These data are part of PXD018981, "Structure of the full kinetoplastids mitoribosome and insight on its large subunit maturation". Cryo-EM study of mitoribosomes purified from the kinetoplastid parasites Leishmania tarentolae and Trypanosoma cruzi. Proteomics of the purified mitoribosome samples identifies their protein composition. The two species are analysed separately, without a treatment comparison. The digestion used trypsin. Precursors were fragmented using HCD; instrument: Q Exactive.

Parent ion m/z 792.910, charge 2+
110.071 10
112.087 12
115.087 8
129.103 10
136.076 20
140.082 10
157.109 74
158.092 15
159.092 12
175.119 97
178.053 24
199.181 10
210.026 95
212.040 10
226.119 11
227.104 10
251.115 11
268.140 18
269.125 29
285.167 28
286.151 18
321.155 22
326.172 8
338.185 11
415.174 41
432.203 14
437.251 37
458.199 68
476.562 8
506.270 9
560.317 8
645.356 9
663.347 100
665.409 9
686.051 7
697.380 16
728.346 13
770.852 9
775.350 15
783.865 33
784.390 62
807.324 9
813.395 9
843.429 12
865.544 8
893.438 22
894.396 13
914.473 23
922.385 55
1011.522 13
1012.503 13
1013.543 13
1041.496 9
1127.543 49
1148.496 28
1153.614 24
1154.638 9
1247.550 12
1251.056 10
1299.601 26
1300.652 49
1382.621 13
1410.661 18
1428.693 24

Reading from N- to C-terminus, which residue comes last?
Arginine (R).

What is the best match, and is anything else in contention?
{"RQPLAVLSC[+57.0215]QPC[+57.0215]R": "99%"}

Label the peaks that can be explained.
[(175.119, "y1"), (432.203, "y3"), (807.324, "y6"), (1300.652, "y11"), (285.167, "b2"), (665.409, "b6"), (1153.614, "b10"), (157.109, "y1-18"), (158.092, "y1-17"), (415.174, "y3-17"), (268.140, "b2-17"), (784.390, "prec-17^2+"), (112.087, "imm. R-17")]
Looks chimeric with: ERGDSFTEPEVYR [z=2] - b2 286.151, y2 338.185, y3 437.251, b4 458.199, y5 663.347, y7 893.438, b8 922.385, y9 1127.543, b11 1247.550